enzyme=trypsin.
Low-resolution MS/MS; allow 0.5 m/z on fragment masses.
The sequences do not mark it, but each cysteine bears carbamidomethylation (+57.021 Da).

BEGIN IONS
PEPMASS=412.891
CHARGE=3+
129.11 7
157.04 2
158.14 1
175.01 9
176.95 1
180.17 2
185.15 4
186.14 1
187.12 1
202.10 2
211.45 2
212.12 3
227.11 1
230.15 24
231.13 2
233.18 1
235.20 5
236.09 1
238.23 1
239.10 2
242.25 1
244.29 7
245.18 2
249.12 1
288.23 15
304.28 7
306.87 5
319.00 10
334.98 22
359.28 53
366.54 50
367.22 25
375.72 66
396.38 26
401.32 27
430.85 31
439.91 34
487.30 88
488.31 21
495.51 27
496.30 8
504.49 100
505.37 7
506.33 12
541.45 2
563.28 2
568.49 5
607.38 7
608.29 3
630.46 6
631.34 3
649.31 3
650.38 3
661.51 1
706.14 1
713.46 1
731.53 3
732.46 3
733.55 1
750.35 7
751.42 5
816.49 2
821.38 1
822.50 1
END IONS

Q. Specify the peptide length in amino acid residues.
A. A total of 10 residues.

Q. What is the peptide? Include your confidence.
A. TKFETE(+14.02)QALR (0.90)

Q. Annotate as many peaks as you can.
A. {"y8 2+": 504.49, "y4": 487.30, "b6 2+": 375.72, "y3": 359.28, "y6 2+": 366.54, "b7 2+": 439.91, "y7 2+": 430.85, "y8-H2O 2+": 495.51, "b2": 230.15, "y4 iso1": 488.31, "y2": 288.23, "b4": 506.33, "y1": 175.01, "b5": 607.38, "b5 2+": 304.28, "b6": 750.35, "y4 2+": 244.29, "y5": 630.46, "y9 2+": 568.49, "b2-H2O": 212.12, "b6-H2O": 732.46, "b5 iso1": 608.29, "y6": 731.53, "y5 iso1": 631.34, "a2": 202.10, "b6-H2O iso1": 733.55}

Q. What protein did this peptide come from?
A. Keratin, type I cytoskeletal 17 (KRT17, Q04695), residues 171 to 180 (not unique: other genes encoding it, 1).

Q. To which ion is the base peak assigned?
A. Ion y8 2+ is the peak at m/z 504.49: the last 8 residues (FETEQALR), charge 2+.